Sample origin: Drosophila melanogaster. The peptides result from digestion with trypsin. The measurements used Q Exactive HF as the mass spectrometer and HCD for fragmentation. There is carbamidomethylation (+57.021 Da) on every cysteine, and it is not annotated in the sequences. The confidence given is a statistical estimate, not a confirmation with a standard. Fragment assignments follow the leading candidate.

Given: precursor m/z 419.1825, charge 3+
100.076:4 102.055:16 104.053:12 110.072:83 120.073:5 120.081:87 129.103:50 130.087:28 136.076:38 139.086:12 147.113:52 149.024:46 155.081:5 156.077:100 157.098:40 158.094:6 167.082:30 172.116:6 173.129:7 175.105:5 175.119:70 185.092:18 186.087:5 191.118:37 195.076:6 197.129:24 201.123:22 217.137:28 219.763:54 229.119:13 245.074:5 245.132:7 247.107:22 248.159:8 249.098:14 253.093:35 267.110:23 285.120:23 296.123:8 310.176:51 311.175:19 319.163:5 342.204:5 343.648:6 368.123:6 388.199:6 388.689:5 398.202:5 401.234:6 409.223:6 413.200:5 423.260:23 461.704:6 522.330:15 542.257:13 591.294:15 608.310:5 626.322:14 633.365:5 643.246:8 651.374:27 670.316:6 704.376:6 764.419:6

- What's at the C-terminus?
  That is histidine (H).

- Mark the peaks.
  y1 156.077; y2 285.120; y3 398.202; y5 542.257; y7 670.316; y9^2 461.704; b6 643.246; y2-18 267.110; a2 191.118; internal GAG 186.087; internal DHD 368.123; imm(E) 102.055; imm(H) 110.072; imm(F) 120.081

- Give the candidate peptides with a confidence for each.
  * AFDHDGAGSIEH (confident)

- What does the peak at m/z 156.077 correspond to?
  Identity of m/z 156.077: y1 - the last residue (H), charge 1+.

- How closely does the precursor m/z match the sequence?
  Taking 419.1828 as the calculated m/z, the error equals -0.7 ppm.

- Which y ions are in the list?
  y1, y2, y3, y5, y7 and y9.

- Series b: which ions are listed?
  b6.